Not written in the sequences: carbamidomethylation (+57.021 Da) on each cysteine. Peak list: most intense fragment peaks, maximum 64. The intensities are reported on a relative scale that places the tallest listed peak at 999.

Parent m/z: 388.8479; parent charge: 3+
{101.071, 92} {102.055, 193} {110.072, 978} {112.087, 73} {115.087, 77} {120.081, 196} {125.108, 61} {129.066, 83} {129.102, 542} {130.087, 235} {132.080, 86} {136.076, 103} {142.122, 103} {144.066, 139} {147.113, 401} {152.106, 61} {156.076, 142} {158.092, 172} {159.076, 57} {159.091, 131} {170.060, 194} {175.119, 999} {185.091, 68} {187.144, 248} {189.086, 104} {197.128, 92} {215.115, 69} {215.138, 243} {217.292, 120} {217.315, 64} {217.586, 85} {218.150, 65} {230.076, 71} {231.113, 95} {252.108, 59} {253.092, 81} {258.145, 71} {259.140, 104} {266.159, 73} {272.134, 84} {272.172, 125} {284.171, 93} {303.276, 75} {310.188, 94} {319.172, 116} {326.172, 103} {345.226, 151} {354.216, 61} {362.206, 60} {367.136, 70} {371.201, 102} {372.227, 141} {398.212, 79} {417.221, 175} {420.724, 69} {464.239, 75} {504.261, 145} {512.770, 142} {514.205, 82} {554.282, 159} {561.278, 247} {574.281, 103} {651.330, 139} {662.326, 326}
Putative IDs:
1. HDNFPHNQR	0.99
PTMs: none | Calculated monoisotopic mass: 1163.5221 Da | Explained intensity: 34% | Backbone bonds with an ion: 6 of 8
Peak assignments:
* 175.119 = y1
* 417.221 = y3
* 554.282 = y4
* 651.330 = y5
* 326.172 = y5++
* 253.092 = b2
* 367.136 = b3
* 514.205 = b4
* 158.092 = y1-NH3
* 101.071 = imm(Q)
* 110.072 = imm(H)
* 112.087 = imm(R-NH3)
* 120.081 = imm(F)

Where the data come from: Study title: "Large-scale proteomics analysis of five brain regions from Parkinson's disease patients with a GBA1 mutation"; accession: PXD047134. Sample source (organism): Homo sapiens. Conditions of this sample: material: brain tissue; clinical group: idiopathic Parkinson's disease. Cleavage enzyme: trypsin. Instrument: Q Exactive HF, HCD.